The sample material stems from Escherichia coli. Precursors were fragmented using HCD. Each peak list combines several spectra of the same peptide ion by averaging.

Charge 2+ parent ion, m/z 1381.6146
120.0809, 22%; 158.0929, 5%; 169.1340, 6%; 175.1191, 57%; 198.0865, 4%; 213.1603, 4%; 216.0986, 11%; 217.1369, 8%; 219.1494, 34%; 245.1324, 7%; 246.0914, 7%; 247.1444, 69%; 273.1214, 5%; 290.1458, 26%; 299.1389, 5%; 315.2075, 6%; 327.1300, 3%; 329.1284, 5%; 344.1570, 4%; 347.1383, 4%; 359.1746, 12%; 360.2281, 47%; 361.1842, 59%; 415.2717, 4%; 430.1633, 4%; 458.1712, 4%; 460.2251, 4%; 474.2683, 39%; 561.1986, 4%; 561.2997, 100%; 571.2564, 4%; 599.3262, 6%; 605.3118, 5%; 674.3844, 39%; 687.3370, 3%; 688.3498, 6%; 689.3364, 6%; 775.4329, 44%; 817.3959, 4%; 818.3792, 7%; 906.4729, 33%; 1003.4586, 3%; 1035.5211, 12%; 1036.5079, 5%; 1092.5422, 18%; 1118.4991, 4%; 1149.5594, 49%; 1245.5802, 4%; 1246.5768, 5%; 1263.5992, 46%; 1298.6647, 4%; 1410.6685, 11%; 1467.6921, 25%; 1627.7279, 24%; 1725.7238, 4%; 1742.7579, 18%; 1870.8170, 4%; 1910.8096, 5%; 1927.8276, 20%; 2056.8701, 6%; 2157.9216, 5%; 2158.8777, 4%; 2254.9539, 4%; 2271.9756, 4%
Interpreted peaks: 175.1191 [y(1) +R], 290.1458 [y(2) +D], 361.1842 [y(3) +A], 474.2683 [y(4) +L], 561.2997 [y(5) +S], 674.3844 [y(6) +L], 775.4329 [y(7) +T], 906.4729 [y(8) +M], 1035.5211 [y(9) +E], 1092.5422 [y(10) +G], 1149.5594 [y(11) +G], 1263.5992 [y(12) +N], 1410.6685 [y(13) +F], 1467.6921 [y(14) +G], 1627.7279 [y(15) +C[Carbamidomethyl]], 1742.7579 [y(16) +D], 1870.8170 [y(17) +Q], 1927.8276 [y(18) +G], 2056.8701 [y(19) +E], 2157.9216 [y(20) +T], 2271.9756 [y(21) +N], 247.1444 [b(2) +FV], 360.2281 [b(3) +L], 605.3118 [b(5) +MN], 158.0929 [y(1)-NH3], 273.1214 [y(2)-NH3], 344.1570 [y(3)-NH3], 1245.5802 [y(12)-H2O], 1246.5768 [y(12)-NH3], 1725.7238 [y(16)-NH3], 1910.8096 [y(18)-NH3], 2254.9539 [y(21)-NH3], 688.3498 [b(6)-H2O], 689.3364 [b(6)-NH3], 817.3959 [b(7)-H2O], 818.3792 [b(7)-NH3], 1003.4586 [b(9)-NH3], 219.1494 [a(2)], 198.0865 [int(NT-H2O)], 213.1603 [int(VL)], 216.0986 [int(NT)], 217.1369 [int(LM-CO)], 245.1324 [int(LM)], 246.0914 [int(MN)], 329.1284 [int(MNT-H2O)], 347.1383 [int(MNT)], 359.1746 [int(LMN)], 430.1633 [int(EGQD)], 460.2251 [int(LMNT)], 120.0809 [imm. F], 1036.5079 [y(9) isotope]
Sequence: FVLMNTEGQDC[Carbamidomethyl]GFNGGEMTLSLADR
Estimated confidence: 0.99
Modified residues: carbamidomethylation on C11 | Elemental formula: C115H180N32O41S3 | Organism: Escherichia coli | Stretches of unproven order: F1-V2